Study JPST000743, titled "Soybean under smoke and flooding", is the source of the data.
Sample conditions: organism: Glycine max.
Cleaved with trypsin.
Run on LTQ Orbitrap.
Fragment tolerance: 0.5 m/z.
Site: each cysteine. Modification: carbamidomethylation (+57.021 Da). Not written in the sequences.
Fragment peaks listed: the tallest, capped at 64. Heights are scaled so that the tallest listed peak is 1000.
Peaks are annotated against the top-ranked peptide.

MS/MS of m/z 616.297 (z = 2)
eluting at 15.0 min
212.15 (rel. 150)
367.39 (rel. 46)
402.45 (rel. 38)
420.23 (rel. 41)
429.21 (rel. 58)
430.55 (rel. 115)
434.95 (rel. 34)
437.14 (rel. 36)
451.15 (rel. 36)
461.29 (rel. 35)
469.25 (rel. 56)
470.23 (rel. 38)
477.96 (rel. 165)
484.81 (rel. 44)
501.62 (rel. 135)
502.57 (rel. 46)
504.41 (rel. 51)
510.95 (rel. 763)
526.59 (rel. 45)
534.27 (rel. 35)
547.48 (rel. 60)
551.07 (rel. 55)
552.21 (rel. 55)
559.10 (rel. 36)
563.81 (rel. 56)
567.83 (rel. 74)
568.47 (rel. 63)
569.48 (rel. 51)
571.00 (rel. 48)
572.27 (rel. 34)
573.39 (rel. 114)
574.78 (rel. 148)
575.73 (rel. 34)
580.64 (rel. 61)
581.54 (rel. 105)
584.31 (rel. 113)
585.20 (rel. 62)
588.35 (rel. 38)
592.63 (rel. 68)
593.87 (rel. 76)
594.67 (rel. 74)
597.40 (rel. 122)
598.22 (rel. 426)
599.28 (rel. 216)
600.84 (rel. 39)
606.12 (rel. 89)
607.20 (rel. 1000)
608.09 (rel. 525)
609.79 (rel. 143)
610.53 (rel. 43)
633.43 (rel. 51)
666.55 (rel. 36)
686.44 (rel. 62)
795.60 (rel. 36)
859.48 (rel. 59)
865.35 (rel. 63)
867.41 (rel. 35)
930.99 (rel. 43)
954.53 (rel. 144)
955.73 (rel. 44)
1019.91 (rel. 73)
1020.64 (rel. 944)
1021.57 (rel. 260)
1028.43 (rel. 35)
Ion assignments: y3 +YGK at 367.39; y4 +H at 504.41; y7 +GSF at 795.60; y9 +PQ at 1020.64; y9++ at 510.95; b2 +PN at 212.15; b6 at 581.54; b8 +FH at 865.35; b9 +Y at 1028.43; b4-NH3 at 420.23; p-H2O++ at 607.20; y9 isotope at 1021.57
First choice: PNPQGSFHYGK - confident
PTMs: none
Elemental formula: C56H78N16O16
Calculated monoisotopic mass: 1230.5782 Da
Bonds covered: 6 of 10
Observed mass: 1230.579 Da